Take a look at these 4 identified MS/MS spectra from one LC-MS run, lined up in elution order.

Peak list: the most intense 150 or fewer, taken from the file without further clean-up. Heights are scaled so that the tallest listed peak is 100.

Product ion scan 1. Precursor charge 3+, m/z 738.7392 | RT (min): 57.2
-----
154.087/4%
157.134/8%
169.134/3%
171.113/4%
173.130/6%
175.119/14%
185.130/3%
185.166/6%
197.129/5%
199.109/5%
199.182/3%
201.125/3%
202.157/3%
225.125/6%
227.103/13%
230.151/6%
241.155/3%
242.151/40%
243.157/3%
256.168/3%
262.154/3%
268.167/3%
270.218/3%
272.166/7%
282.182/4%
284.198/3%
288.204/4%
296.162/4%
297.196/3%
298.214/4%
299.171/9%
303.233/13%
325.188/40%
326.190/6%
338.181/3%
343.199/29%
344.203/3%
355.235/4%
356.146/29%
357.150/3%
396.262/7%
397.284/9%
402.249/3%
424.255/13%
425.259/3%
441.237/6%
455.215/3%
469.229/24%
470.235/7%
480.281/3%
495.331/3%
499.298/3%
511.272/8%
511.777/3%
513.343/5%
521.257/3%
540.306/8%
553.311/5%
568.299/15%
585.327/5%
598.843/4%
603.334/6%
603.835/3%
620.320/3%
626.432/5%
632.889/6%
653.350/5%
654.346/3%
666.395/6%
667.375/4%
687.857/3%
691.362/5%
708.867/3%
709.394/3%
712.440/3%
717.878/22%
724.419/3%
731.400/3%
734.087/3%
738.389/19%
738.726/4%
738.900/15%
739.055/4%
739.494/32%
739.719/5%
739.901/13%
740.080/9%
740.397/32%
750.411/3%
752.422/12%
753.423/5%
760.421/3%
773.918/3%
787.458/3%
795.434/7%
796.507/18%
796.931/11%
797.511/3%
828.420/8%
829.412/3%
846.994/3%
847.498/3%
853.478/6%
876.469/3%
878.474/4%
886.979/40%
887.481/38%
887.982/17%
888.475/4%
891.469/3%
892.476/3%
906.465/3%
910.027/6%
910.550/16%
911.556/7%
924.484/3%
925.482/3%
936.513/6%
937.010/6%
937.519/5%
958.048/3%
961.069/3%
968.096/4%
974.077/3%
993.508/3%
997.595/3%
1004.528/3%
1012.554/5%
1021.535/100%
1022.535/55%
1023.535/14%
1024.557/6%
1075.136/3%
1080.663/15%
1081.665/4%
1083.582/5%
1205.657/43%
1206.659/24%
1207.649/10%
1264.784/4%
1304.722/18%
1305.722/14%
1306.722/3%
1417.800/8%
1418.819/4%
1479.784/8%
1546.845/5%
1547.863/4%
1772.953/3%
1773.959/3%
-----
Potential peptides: {"GK(prop)TVPEELVK(prop)PEELSKYR": "strong"}
Protein match: Pre-mRNA-processing factor 19 (PRPF19, Q9UMS4)
Measured neutral mass: 2213.196 Da
Assigned peaks:
- 175.119: y_1
- 338.181: y_2
- 553.311: y_4
- 666.395: y_5
- 795.434: y_6
- 924.484: y_7
- 1021.535: y_8
- 511.272: y_8++
- 1205.657: y_9
- 603.334: y_9++
- 1304.722: y_10
- 1417.800: y_11
- 1546.845: y_12
- 1772.953: y_14
- 886.979: y_14++
- 936.513: y_15++
- 242.151: b_2
- 343.199: b_3
- 906.465: y_7-H2O
- 878.474: y_14-NH3++
- 225.125: b_2-NH3
- 325.188: b_3-H2O
- 424.255: b_4-H2O
- 892.476: b_8-H2O
- 169.134: internal VP-CO
- 173.130: internal TV-CO
- 197.129: internal VP
- 199.109: internal PE-CO
- 201.125: internal TV
- 227.103: internal PE
- 282.182: internal K(prop)P
- 284.198: internal VK(prop)
- 356.146: internal PEE
- 397.284: internal LVK(prop)
- 455.215: internal VPEE
- 469.229: internal PEEL
- 568.299: internal PEELV
- 752.422: internal PEELVK(prop)
- 243.157: b_2 M+1
- 326.190: b_3-H2O M+1
- 344.203: b_3 M+1
- 357.150: internal PEE M+1
- 425.259: b_4-H2O M+1
- 470.235: internal PEEL M+1
- 511.777: y_8++ M+1
- 603.835: y_9++ M+1
- 753.423: internal PEELVK(prop) M+1
- 887.481: y_14++ M+1
- 887.982: y_14++ M+2
- 925.482: y_7 M+1
- 937.010: y_15++ M+1
- 937.519: y_15++ M+2
- 1022.535: y_8 M+1
- 1023.535: y_8 M+2
- 1206.659: y_9 M+1
- 1305.722: y_10 M+1
- 1306.722: y_10 M+2
- 1773.959: y_14 M+1

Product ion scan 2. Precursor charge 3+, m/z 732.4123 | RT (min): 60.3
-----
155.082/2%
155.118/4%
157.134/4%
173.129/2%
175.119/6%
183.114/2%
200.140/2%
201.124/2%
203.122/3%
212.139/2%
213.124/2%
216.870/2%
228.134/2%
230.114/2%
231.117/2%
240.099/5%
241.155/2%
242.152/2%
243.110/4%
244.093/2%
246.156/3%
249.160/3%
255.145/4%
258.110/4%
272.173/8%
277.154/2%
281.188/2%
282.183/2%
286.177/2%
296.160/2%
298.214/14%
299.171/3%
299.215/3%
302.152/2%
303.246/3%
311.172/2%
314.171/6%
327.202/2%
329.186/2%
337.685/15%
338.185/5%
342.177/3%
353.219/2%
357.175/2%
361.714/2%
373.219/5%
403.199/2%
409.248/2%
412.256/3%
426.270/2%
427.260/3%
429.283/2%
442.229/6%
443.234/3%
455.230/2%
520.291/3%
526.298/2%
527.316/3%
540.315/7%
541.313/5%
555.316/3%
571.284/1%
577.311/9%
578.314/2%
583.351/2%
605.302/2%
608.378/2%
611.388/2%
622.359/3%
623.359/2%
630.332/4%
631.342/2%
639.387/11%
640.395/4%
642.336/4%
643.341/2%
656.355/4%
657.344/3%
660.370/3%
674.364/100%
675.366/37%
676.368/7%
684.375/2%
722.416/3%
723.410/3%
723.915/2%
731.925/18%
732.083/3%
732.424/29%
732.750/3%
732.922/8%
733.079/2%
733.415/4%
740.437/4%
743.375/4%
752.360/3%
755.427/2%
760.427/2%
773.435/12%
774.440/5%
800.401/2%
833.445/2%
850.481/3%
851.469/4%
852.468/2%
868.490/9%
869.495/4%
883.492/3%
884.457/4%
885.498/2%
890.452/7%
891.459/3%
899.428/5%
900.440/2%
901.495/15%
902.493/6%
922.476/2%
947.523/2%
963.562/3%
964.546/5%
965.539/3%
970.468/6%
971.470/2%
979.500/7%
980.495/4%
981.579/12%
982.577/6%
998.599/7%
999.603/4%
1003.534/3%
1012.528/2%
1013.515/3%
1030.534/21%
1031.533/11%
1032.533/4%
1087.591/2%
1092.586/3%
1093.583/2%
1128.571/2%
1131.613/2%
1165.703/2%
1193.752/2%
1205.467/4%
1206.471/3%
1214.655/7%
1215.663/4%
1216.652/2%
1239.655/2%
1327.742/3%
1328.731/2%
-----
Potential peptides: {"LK(prop)NQVTQLK(prop)EQVPGFTPR": "strong"}
Protein match: C-1-tetrahydrofolate synthase, cytoplasmic (MTHFD1, P11586)
Measured neutral mass: 2194.215 Da
Assigned peaks:
- 175.119: y_1
- 272.173: y_2
- 373.219: y_3
- 520.291: y_4
- 577.311: y_5
- 674.364: y_6
- 337.685: y_6++
- 773.435: y_7
- 901.495: y_8
- 1030.534: y_9
- 1214.655: y_10
- 1327.742: y_11
- 298.214: b_2
- 412.256: b_3
- 540.315: b_4
- 639.387: b_5
- 740.437: b_6
- 868.490: b_7
- 981.579: b_8
- 1165.703: b_9
- 583.351: b_9++
- 255.145: y_2-NH3
- 656.355: y_6-H2O
- 657.344: y_6-NH3
- 755.427: y_7-H2O
- 884.457: y_8-NH3
- 1012.528: y_9-H2O
- 1013.515: y_9-NH3
- 281.188: b_2-NH3
- 622.359: b_5-NH3
- 722.416: b_6-H2O
- 723.410: b_6-NH3
- 361.714: b_6-H2O++
- 850.481: b_7-H2O
- 851.469: b_7-NH3
- 963.562: b_8-H2O
- 964.546: b_8-NH3
- 611.388: a_5
- 155.082: internal PG
- 173.129: internal VT-CO
- 183.114: internal VT-H2O
- 200.140: internal QV-CO
- 201.124: internal VT
- 228.134: internal QV
- 230.114: internal TQ
- 240.099: internal EQ-H2O
- 242.152: internal QL
- 243.110: internal NQ
- 258.110: internal EQ
- 286.177: internal K(prop)E-CO
- 296.160: internal K(prop)E-H2O
- 299.171: internal K(prop)N
- 302.152: internal PGF
- 311.172: internal QVT-H2O
- 314.171: internal K(prop)E
- 329.186: internal QVT
- 342.177: internal NQV
- 357.175: internal EQV
- 403.199: internal PGFT
- 409.248: internal LK(prop)E-H2O
- 426.270: internal QLK(prop)
- 427.260: internal LK(prop)E
- 442.229: internal K(prop)EQ
- 526.298: internal K(prop)NQV
- 555.316: internal QLK(prop)E
- 299.215: b_2 M+1
- 338.185: y_6++ M+1
- 443.234: internal K(prop)EQ M+1
- 578.314: y_5 M+1
- 623.359: b_5-NH3 M+1
- 640.395: b_5 M+1
- 675.366: y_6 M+1
- 676.368: y_6 M+2
- 774.440: y_7 M+1
- 852.468: b_7-NH3 M+1
- 869.495: b_7 M+1
- 902.493: y_8 M+1
- 982.577: b_8 M+1
- 1031.533: y_9 M+1
- 1032.533: y_9 M+2
- 1215.663: y_10 M+1

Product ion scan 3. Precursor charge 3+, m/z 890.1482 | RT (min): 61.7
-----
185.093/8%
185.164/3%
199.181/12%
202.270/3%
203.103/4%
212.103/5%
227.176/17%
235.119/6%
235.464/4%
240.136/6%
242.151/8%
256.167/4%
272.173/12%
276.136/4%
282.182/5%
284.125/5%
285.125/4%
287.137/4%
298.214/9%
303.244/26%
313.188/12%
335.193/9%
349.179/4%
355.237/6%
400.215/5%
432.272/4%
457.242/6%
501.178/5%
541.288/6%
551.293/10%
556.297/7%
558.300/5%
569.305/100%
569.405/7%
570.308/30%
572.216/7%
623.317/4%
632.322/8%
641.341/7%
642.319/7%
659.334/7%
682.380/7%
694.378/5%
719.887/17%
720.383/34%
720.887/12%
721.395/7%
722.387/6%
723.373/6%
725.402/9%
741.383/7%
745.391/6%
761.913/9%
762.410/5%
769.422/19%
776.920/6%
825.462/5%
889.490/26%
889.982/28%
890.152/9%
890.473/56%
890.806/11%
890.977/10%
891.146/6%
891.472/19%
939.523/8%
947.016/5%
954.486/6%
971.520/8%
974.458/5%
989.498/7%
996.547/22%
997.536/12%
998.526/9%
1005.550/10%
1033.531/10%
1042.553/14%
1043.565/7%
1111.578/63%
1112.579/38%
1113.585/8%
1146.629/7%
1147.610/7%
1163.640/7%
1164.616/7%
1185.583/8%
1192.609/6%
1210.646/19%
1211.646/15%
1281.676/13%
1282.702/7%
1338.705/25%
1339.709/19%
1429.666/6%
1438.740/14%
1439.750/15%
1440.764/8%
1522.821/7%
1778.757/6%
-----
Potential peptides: {"TTTGNK(prop)VFGALK(prop)GAVDGGLSIPHSTK": "strong"}
Protein match: Large ribosomal subunit protein uL18 (RPL5, P46777)
Measured neutral mass: 2667.423 Da
Assigned peaks:
- 335.193: y_3
- 569.305: y_5
- 682.380: y_6
- 769.422: y_7
- 939.523: y_9
- 996.547: y_10
- 1111.578: y_11
- 556.297: y_11++
- 1210.646: y_12
- 1281.676: y_13
- 641.341: y_13++
- 1338.705: y_14
- 1522.821: y_15
- 761.913: y_15++
- 1005.550: y_20++
- 203.103: b_2
- 659.334: b_6
- 1033.531: b_10
- 1146.629: b_11
- 694.378: b_13++
- 551.293: y_5-H2O
- 947.016: y_19-H2O++
- 185.093: b_2-H2O
- 642.319: b_6-NH3
- 741.383: b_7-NH3
- 890.152: precursor+++
- 235.119: internal PH
- 242.151: internal K(prop)G
- 276.136: internal FGA
- 298.214: internal LK(prop)
- 313.188: internal K(prop)GA
- 355.237: internal LK(prop)G
- 457.242: internal TGNK(prop)
- 570.308: y_5 M+1
- 762.410: y_15++ M+1
- 1112.579: y_11 M+1
- 1113.585: y_11 M+2
- 1211.646: y_12 M+1
- 1339.709: y_14 M+1

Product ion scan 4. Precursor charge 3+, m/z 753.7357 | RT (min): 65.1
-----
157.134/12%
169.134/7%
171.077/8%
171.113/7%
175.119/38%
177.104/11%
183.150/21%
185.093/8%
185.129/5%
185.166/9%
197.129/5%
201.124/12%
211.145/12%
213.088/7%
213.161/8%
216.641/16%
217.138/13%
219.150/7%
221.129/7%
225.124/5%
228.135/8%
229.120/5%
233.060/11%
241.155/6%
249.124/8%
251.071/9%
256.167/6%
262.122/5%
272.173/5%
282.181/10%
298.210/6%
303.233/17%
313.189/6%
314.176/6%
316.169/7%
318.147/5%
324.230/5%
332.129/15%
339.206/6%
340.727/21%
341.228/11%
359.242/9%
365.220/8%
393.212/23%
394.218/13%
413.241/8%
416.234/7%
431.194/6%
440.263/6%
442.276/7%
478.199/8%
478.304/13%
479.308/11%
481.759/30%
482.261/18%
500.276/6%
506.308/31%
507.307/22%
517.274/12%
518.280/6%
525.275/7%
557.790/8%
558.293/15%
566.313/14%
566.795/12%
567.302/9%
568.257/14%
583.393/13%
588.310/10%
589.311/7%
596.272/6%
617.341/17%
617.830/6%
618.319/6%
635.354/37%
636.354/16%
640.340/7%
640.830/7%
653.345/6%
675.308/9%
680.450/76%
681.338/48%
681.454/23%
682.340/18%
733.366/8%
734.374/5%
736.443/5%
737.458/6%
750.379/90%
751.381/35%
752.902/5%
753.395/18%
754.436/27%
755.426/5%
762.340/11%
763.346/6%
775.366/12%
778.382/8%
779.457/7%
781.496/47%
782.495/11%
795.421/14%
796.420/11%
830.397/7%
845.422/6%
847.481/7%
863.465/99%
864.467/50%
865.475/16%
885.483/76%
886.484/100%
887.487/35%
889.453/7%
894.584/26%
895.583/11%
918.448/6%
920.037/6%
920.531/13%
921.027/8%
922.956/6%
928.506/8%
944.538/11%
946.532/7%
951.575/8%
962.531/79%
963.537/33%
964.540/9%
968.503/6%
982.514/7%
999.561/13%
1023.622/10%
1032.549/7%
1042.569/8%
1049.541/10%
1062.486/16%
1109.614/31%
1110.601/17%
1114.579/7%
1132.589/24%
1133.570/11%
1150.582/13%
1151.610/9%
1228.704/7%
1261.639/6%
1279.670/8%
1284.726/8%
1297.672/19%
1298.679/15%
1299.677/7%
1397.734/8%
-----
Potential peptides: {"DPFAHLPK(prop)STFVLDEFK(prop)R": "strong"}
Protein match: Elongation factor 1-gamma (EEF1G, P26641)
Measured neutral mass: 2258.185 Da
Assigned peaks:
- 175.119: y_1
- 359.242: y_2
- 506.308: y_3
- 635.354: y_4
- 750.379: y_5
- 863.465: y_6
- 962.531: y_7
- 1109.614: y_8
- 213.088: b_2
- 431.194: b_4
- 568.257: b_5
- 681.338: b_6
- 778.382: b_7
- 481.759: b_8++
- 1049.541: b_9
- 525.275: b_9++
- 1150.582: b_10
- 1297.672: b_11
- 341.228: y_2-H2O
- 617.341: y_4-H2O
- 618.319: y_4-NH3
- 640.340: y_10-H2O++
- 1132.589: b_10-H2O
- 1133.570: b_10-NH3
- 566.795: b_10-H2O++
- 640.830: b_11-NH3++
- 185.093: a_2
- 653.345: a_6
- 183.150: internal LP-CO
- 185.166: internal VL-CO
- 201.124: internal LD-CO
- 211.145: internal LP
- 213.161: internal VL
- 221.129: internal TF-CO
- 229.120: internal LD
- 249.124: internal TF
- 282.181: internal PK(prop)
- 316.169: internal PFA
- 566.313: internal PFAHL
- 482.261: b_8++ M+1
- 507.307: y_3 M+1
- 567.302: b_10-H2O++ M+1
- 636.354: y_4 M+1
- 682.340: b_6 M+1
- 751.381: y_5 M+1
- 864.467: y_6 M+1
- 865.475: y_6 M+2
- 963.537: y_7 M+1
- 964.540: y_7 M+2
- 1298.679: b_11 M+1
- 1299.677: b_11 M+2

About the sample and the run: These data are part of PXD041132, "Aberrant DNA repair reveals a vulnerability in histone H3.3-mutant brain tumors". Taxon: Homo sapiens. Experimental condition: strain: U2OS; material: cells (histone gel bands from total extract). Protease for the digest: trypsin. The mass spectrometer used was Q Exactive HF, with HCD as the fragmentation method.